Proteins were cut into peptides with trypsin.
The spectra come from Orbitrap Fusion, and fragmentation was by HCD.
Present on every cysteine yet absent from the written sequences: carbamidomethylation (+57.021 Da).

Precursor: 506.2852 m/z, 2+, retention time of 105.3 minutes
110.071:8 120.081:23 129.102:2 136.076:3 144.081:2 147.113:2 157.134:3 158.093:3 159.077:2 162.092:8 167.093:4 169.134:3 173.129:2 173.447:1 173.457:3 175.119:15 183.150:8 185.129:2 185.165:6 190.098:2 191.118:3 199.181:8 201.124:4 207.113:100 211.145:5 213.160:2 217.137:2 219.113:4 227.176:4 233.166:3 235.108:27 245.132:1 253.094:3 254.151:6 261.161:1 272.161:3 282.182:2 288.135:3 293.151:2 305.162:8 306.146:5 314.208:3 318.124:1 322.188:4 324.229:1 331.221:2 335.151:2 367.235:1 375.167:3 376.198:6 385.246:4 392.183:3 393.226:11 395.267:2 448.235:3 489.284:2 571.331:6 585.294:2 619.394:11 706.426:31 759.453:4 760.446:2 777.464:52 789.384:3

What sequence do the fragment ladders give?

The precursor's neutral mass is 1010.556 Da, given m/z 506.2852 and charge 2+.

y ladder from the C-terminus, baseline water + proton = 19.018:
y1 175.119: +156.101 = R
y2 322.188: +147.069 = F
y3 393.226: +71.038 = A
y5 619.394: +226.168 = possibly L/I + L/I
y6 706.426: +87.032 = S
y7 777.464: +71.038 = A
How far from the last y ion to MH+? 234.10 = possibly A + Y, or F + S, or H + P (order not shown)

b fragments, read from the N-terminus, starting with one proton (1.007):
b2 235.108: +234.101 = possibly A + Y, or F + S, or H + P (order not shown)
b3 306.146: +71.038 = A

These singly charged ions give only part of the sequence: {234.101}AS{226.168}AFR.

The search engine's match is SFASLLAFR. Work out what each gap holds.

Gap 234.101 -> SF (234.100)
Gap 226.168 -> LL (226.168)
The peptide's calculated mass is 1010.555 Da.

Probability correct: 0.99
Ions assigned: 207.113 -> a2; 777.464 -> y7; 706.426 -> y6; 235.108 -> b2; 120.081 -> Imm-F; 175.119 -> y1; 619.394 -> y5; 393.226 -> y3; 199.181 -> int. LL-CO; 305.162 -> y2-NH3; 254.151 -> int. ASL-H2O; 376.198 -> y3-NH3; 306.146 -> b3; 759.453 -> y7-H2O; 201.124 -> int. SL; 322.188 -> y2; 227.176 -> int. LL; 385.246 -> int. ASLL; 219.113 -> int. FA; 191.118 -> int. FA-CO; 272.161 -> int. ASL; 314.208 -> int. SLL; 158.093 -> y1-NH3; 157.134 -> int. LA-CO; 375.167 -> b4-H2O; 288.135 -> b3-H2O; 489.284 -> y4-NH3; 185.129 -> int. LA; 159.077 -> int. AS; 173.129 -> int. SL-CO